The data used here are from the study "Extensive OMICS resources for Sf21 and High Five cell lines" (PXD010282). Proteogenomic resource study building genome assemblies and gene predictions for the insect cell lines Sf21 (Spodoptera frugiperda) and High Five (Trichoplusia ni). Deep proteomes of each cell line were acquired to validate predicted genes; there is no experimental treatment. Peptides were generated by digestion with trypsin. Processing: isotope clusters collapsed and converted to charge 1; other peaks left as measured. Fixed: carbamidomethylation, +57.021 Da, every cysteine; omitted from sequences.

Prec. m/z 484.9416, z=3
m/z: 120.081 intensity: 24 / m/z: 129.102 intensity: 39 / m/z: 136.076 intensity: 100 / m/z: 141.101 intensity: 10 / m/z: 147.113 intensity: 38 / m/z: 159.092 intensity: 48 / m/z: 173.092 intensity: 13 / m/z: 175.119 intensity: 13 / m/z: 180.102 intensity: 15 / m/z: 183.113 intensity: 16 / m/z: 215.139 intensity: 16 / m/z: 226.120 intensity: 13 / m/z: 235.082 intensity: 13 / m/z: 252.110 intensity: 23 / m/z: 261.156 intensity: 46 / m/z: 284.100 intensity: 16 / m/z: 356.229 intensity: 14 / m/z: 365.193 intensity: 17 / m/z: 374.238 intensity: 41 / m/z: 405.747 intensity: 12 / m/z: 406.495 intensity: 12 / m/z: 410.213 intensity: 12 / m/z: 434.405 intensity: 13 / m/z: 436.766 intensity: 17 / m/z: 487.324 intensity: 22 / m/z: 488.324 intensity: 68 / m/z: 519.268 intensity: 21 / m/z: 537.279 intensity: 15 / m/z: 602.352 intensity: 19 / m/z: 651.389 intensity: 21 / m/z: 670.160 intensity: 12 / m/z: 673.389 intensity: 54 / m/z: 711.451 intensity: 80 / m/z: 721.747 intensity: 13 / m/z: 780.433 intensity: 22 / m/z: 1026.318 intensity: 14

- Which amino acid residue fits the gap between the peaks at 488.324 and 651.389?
  A difference of 163.065 is observed; it matches tyrosine (Y), residue mass 163.063.

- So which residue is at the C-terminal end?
  K, lysine.

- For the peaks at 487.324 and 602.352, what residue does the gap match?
  Peak-to-peak difference 115.028; matches aspartate (D), residue mass 115.027.

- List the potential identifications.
  KIVFYEADLLNK
Confidence in the match: 99%

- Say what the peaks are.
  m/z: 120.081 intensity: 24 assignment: imm. F / m/z: 129.102 intensity: 39 assignment: y1-H2O / m/z: 136.076 intensity: 100 assignment: imm. Y / m/z: 141.101 intensity: 10 assignment: n/a / m/z: 147.113 intensity: 38 assignment: y1 / m/z: 159.092 intensity: 48 assignment: n/a / m/z: 173.092 intensity: 13 assignment: n/a / m/z: 175.119 intensity: 13 assignment: n/a / m/z: 180.102 intensity: 15 assignment: n/a / m/z: 183.113 intensity: 16 assignment: n/a / m/z: 215.139 intensity: 16 assignment: n/a / m/z: 226.120 intensity: 13 assignment: n/a / m/z: 235.082 intensity: 13 assignment: n/a / m/z: 252.110 intensity: 23 assignment: n/a / m/z: 261.156 intensity: 46 assignment: y2 / m/z: 284.100 intensity: 16 assignment: n/a / m/z: 356.229 intensity: 14 assignment: y3-H2O / m/z: 365.193 intensity: 17 assignment: n/a / m/z: 374.238 intensity: 41 assignment: y3 / m/z: 405.747 intensity: 12 assignment: n/a / m/z: 406.495 intensity: 12 assignment: n/a / m/z: 410.213 intensity: 12 assignment: n/a / m/z: 434.405 intensity: 13 assignment: n/a / m/z: 436.766 intensity: 17 assignment: n/a / m/z: 487.324 intensity: 22 assignment: y4 / m/z: 488.324 intensity: 68 assignment: b4 / m/z: 519.268 intensity: 21 assignment: n/a / m/z: 537.279 intensity: 15 assignment: n/a / m/z: 602.352 intensity: 19 assignment: y5 / m/z: 651.389 intensity: 21 assignment: b5 / m/z: 670.160 intensity: 12 assignment: n/a / m/z: 673.389 intensity: 54 assignment: y6 / m/z: 711.451 intensity: 80 assignment: n/a / m/z: 721.747 intensity: 13 assignment: n/a / m/z: 780.433 intensity: 22 assignment: b6 / m/z: 1026.318 intensity: 14 assignment: n/a

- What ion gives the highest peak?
  m/z 136.076 is due to imm. Y, that is, the immonium ion of tyrosine.

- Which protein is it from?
  UDP-glucose 4-epimerase (LOC113503711, A0A7E5WLG4, Trichoplusia ni), residues 60 to 71.

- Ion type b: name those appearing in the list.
  b4, b5 and b6.

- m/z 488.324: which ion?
  The m/z 488.324 peak is b4, meaning the first 4 residues (KIVF), charge 1+.